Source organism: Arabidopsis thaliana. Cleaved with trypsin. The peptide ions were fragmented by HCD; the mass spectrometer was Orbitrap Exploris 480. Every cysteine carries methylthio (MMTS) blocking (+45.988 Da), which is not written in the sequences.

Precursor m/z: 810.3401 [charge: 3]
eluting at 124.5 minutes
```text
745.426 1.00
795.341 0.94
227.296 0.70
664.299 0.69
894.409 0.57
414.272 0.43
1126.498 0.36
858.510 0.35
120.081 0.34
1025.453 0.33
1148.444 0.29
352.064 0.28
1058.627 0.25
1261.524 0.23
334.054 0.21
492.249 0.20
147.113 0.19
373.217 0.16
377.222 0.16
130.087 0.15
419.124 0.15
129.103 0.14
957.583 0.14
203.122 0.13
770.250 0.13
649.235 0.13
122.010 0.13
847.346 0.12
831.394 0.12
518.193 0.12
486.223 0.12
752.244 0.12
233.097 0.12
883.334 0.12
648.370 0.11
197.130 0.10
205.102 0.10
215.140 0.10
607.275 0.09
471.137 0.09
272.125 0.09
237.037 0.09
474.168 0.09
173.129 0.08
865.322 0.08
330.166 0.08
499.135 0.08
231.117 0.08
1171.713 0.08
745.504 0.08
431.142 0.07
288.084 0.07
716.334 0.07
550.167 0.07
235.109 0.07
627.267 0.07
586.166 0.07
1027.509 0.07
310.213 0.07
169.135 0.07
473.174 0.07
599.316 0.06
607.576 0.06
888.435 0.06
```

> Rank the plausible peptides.
1. CSDFSTTIDSSLTMVMGDDMVK - 0.99

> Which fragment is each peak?
mz,ion
120.081,immonium F
122.010,a1
129.103,y1-18
130.087,y1-17
147.113,y1
197.130,internal-TI-18
203.122,internal-MV-28
205.102,internal-TM-28
215.140,internal-TI
231.117,internal-MV
233.097,internal-TM
235.109,internal-FS
237.037,b2
288.084,internal-GDD
330.166,internal-TID
334.054,b3-18
352.064,b3
377.222,y3
419.124,internal-MGDD
471.137,a4
492.249,y4
499.135,b4
586.166,b5
607.275,y5
664.299,y6
770.250,b7-18
795.341,y7
883.334,b8-18
894.409,y8
1025.453,y9
1126.498,y10